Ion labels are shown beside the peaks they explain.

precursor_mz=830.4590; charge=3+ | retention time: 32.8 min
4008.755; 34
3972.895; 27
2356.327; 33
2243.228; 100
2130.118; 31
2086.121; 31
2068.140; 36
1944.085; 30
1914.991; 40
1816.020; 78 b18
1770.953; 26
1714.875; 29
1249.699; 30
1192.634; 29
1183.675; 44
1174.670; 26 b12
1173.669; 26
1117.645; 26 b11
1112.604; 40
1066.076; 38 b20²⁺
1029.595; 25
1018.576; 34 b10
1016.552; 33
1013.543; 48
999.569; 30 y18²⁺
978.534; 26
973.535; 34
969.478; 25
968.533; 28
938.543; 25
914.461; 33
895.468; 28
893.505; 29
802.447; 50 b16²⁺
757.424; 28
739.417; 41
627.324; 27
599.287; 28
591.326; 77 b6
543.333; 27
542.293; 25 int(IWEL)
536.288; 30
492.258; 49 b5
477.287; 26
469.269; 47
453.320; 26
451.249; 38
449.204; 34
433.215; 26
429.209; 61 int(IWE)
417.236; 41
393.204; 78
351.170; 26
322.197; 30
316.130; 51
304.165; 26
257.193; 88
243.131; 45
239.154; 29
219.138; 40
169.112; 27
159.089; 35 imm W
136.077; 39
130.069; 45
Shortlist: {"VPSHAVVARTVGGKEDVIWELLN": "90%"}
Calculated monoisotopic mass: 2488.3438 Da
Explained intensity: 22%
Precursor neutral mass: 2488.355 Da
Order not shown by the fragments: V1-A5, V7-T10, G13-D16, V17-I18, W19-E20, L21-N23

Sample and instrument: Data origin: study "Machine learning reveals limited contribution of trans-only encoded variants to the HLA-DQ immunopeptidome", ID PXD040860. organism=Homo sapiens. The sample: run type: fraction series; strain: IHW09043; material: HLA-homozygous B lymphoblastoid cells; medium: RPMI with 15% fetal bovine serum and sodium pyruvate; extract: HLA-DQ-bound peptides (SPVL3 antibody affinity eluate); fraction: RP-HPLC fraction 25. The workflow contained no protease digestion step. MS used: TripleTOF 5600.